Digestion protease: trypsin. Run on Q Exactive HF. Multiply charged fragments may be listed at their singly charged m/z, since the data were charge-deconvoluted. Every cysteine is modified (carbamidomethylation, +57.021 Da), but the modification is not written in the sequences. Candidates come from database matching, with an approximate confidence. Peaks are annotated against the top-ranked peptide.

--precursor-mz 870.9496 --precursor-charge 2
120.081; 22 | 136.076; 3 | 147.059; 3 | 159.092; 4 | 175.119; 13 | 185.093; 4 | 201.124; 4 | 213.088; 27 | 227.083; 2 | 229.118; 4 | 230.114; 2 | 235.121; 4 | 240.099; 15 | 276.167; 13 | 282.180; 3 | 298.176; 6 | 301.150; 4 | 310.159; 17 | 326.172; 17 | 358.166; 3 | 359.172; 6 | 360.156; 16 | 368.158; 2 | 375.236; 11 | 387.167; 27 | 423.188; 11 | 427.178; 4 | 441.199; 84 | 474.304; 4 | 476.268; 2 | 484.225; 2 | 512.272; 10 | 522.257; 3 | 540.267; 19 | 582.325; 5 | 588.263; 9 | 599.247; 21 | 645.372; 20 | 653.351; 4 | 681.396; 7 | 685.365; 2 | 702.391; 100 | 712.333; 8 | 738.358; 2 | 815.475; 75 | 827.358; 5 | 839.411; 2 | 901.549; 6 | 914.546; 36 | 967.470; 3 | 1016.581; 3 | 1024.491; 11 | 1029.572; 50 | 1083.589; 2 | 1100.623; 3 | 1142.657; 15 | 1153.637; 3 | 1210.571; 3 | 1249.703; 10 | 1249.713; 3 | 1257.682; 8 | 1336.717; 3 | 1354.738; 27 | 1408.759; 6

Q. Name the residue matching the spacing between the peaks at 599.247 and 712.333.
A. The spacing of 113.086 matches leucine or isoleucine (L/I), whose residue mass is 113.084.

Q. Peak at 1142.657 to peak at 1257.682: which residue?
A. Observed difference: 115.025. Matching residue: aspartate (D). Residue mass: 115.027.

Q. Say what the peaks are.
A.
mz,ion
175.12,y1 +R
276.17,y2 +T
375.24,y3 +V
474.30,y4 +V
645.37,y6 +GN
702.39,y7 +G
815.48,y8 +I
914.55,y9 +V
1029.57,y10 +D
1142.66,y11 +L
1257.68,y12 +D
1354.74,y13 +P
240.10,b2 +[-17.0265]-QQ
387.17,b3 +F
484.23,b4 +P
599.25,b5 +D
712.33,b6 +L
827.36,b7 +D
685.37,y7-NH3
1336.72,y13-H2O
359.17,a3
185.09,int. PD-CO
201.12,int. VT
213.09,int. PD
229.12,int. DL
326.17,int. PDL
360.16,int. FPD
441.20,int. PDLD
540.27,int. PDLDV
653.35,int. PDLDVI
120.08,imm(F)

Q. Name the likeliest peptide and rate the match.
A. [-17.0265]-QQFPDLDVIGGNVVTR
Estimated confidence: 99%
Lower-ranked matches: n/a

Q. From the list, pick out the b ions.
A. b2, b3, b4, b5, b6 and b7.

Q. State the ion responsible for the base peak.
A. For m/z 702.391, the assignment is y7: the last 7 residues (GGNVVTR), charge 1+.